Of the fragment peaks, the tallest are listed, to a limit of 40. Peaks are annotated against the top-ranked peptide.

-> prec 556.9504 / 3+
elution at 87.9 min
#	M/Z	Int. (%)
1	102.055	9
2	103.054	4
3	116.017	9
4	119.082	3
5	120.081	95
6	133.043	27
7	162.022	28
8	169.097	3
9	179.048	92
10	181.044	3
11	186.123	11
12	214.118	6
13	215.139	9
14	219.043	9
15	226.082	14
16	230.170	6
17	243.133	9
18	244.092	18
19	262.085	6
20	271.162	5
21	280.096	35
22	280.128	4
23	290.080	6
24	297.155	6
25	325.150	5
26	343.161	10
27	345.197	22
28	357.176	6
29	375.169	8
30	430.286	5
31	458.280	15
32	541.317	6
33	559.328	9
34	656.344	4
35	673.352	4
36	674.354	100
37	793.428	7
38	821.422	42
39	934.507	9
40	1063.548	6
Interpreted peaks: 102.055 immonium E | 120.081 immonium F | 133.043 immonium C(cam) | 179.048 y1 | 186.123 NV-CO internal | 214.118 NV internal | 215.139 LT internal | 226.082 EN-H2O internal | 230.170 tag ion | 243.133 LE internal | 244.092 EN internal | 262.085 y2-H2O | 280.096 y2 | 325.150 ENV-H2O internal | 343.161 ENV internal | 345.197 b1 | 357.176 LEN internal | 375.169 y3-H2O | 430.286 a2 | 458.280 b2 | 541.317 b3-H2O | 559.328 b3 | 656.344 b4-H2O | 674.354 b4 | 793.428 a5 | 821.422 b5 | 934.507 b6 | 1063.548 b7
Possible sequences:
1. (+229.16)-DLTDFLENVLTC(+57.02) (0.99)
PTMs: a TMT 6/10/11-plex tag on the N-terminus and carbamidomethylation on C12; Mass error: +0.9 ppm; Taxon: Homo sapiens; Neutral mass: 1667.829 Da; Peptide ends: one end was not made by the enzyme; Residues whose order the peaks leave open: N8-L10

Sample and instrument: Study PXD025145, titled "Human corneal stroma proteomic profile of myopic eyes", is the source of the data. Organism of origin: Homo sapiens. Sample conditions: run type: fraction series; material: corneal stroma tissue (surgical lenticule); clinical group: myopia; tmt channels: low myopia (3 pools) and high myopia (3 pools); fraction: fraction 5. Protein digestion was performed with trypsin. Which instrument and fragmentation? Q Exactive and HCD.